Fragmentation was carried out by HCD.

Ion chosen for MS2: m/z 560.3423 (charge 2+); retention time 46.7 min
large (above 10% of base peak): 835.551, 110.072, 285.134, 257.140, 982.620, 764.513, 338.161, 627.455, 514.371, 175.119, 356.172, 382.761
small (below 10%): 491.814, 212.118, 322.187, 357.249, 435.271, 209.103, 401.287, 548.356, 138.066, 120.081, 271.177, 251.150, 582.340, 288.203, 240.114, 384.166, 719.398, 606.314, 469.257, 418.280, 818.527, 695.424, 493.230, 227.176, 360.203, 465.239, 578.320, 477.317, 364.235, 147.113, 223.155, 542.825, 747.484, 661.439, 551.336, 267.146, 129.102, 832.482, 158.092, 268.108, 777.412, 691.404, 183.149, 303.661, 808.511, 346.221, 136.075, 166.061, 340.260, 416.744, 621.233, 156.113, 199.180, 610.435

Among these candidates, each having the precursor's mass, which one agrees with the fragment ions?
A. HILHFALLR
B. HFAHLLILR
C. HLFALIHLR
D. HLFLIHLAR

It is B, HFAHLLILR. b and y ion matches: 12 for A, 20 for B, 11 for C and 5 for D.

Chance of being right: 99%
Identified fragments:
m/z 835.551: y7
m/z 110.072: imm(H)
m/z 285.134: b2
m/z 257.140: a2
m/z 982.620: y8
m/z 764.513: y6
m/z 338.161: b3-H2O
m/z 627.455: y5
m/z 514.371: y4
m/z 175.119: y1
m/z 356.172: b3
m/z 382.761: y6²⁺
m/z 491.814: y8²⁺
m/z 322.187: internal AHL
m/z 435.271: internal AHLL
m/z 209.103: internal AH
m/z 401.287: y3
m/z 120.081: imm(F)
m/z 271.177: y2-NH3
m/z 251.150: internal HL
m/z 288.203: y2
m/z 719.398: b6
m/z 606.314: b5
m/z 469.257: internal FAHL
m/z 418.280: y7²⁺
m/z 818.527: y7-NH3
m/z 493.230: b4
m/z 227.176: internal LL
m/z 360.203: b6²⁺
m/z 465.239: a4
m/z 578.320: a5
m/z 477.317: internal HLLI
m/z 364.235: internal HLL
m/z 223.155: internal HL-CO
m/z 747.484: y6-NH3
m/z 551.336: prec-H2O²⁺
m/z 832.482: b7
m/z 158.092: y1-NH3
m/z 691.404: a6
m/z 303.661: b5²⁺
m/z 340.260: internal LLI
m/z 416.744: b7²⁺
m/z 199.180: internal LL-CO
m/z 610.435: y5-NH3